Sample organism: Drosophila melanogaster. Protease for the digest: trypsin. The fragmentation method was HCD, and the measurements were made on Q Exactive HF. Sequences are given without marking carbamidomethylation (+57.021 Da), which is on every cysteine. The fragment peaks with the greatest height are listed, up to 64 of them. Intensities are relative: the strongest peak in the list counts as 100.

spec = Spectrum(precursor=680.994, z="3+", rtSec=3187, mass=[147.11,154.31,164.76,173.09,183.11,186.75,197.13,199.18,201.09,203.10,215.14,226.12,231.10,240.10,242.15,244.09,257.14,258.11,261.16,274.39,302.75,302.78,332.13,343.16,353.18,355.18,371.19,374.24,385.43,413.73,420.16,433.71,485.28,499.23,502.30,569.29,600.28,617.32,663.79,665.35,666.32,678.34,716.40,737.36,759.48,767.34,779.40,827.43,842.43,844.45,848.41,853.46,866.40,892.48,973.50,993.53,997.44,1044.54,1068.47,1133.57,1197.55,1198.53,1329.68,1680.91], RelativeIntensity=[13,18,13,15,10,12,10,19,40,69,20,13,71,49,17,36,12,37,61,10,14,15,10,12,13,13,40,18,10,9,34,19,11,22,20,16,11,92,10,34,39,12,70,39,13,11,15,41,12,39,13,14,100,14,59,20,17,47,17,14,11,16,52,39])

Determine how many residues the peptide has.
The peptide is 18 residues long.

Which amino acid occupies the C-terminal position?
That is lysine (K).

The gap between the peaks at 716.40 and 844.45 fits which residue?
The gap comes to 128.05. The residue that fits is glutamine (Q), residue mass 128.06.

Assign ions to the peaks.
y1 147.11 | internal AE-CO 173.09 | internal AE 201.09 | b4-NH3(2+) 240.10 | internal QL 242.15 | internal DQ 244.09 | internal EQ 258.11 | y2 261.16 | internal AEM 332.13 | internal QVD 343.16 | internal AVAE 371.19 | y3 374.24 | y7-H2O(2+) 413.73 | b8(2+) 433.71 | y4-NH3 485.28 | b9(2+) 499.23 | y4 502.30 | y5 617.32 | b6 666.32 | y6 716.40 | b7 737.36 | y7-NH3 827.43 | y7 844.45 | b8 866.40 | y8 973.50 | b9 997.44 | y9 1044.54 | b10 1068.47

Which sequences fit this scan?
KHN(+0.98)DAVAEMAEQVDQLNK
Conf.: high